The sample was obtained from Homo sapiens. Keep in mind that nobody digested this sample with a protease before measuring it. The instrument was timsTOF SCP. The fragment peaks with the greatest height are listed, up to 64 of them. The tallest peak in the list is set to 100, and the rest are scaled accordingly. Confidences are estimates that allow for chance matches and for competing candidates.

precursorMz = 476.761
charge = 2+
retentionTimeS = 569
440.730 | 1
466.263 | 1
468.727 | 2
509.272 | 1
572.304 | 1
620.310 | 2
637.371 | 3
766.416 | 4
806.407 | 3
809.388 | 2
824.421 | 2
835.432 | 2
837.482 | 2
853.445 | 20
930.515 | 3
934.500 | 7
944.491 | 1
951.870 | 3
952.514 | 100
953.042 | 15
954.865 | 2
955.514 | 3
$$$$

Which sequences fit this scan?
#1 VSEKQFSK (confidence 0.99)

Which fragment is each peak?
509.272 = y4, 637.371 = y5, 766.416 = y6, 853.445 = y7, 572.304 = b5, 806.407 = b7, 835.432 = y7-H2O, 952.514 = parent

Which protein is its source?
Ribosomal protein eL22-like (RPL22L1, Q6P5R6), residues 67 to 74.

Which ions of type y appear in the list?
y4, y5, y6 and y7.